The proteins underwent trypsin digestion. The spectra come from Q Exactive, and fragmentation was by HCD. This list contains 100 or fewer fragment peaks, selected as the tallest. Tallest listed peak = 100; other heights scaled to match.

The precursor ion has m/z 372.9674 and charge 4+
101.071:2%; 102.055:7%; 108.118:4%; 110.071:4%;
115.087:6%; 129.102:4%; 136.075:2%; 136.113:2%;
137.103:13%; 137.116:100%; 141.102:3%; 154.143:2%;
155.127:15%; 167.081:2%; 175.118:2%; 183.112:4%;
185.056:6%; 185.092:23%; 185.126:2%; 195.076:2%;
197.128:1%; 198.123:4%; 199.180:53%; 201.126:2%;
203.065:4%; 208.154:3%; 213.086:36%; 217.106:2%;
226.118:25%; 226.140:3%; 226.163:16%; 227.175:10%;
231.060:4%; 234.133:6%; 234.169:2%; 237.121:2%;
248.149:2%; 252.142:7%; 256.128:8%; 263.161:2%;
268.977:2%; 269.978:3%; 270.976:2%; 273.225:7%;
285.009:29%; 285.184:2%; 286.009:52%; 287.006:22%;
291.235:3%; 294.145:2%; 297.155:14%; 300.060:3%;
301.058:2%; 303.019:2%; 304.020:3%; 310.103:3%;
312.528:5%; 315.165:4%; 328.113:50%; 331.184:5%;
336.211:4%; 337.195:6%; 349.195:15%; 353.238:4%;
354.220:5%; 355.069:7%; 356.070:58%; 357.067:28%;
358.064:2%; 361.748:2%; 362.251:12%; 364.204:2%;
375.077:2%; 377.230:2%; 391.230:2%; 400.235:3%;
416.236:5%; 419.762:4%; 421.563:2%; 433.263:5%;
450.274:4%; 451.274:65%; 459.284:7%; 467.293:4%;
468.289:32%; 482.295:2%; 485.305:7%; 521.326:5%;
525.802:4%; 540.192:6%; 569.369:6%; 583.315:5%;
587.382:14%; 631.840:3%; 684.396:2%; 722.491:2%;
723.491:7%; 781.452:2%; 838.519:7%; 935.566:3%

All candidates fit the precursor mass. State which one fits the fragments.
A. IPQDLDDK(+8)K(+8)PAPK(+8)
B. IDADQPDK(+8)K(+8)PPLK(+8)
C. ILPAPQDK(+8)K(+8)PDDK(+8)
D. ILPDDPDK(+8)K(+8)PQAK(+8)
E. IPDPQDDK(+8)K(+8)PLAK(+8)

Option D.

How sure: 0.99
Fragment ions: y1-18 137.116, y4 451.274, a2 199.180, int. PDD 328.113, y8(2+) 468.289, y2 226.163, y1 155.127, int. PDK(+8) 349.195, y5 587.382, int. PQA 297.155, y6(2+) 362.251, b2 227.175, y6 723.491, y8-18(2+) 459.284, y7 838.519, int. PDK(+8)K(+8) 485.305, int. PDDPD 540.192, y3-17 337.195, y8(3+) 312.528, y4-18 433.263, y10(2+) 583.315, y3 354.220, y3-18 336.211, y7(2+) 419.762, y9(2+) 525.802, y4(2+) 226.140, y8 935.566, y2-18 208.154, y11(2+) 631.840, y11(3+) 421.563, imm(Q) 101.071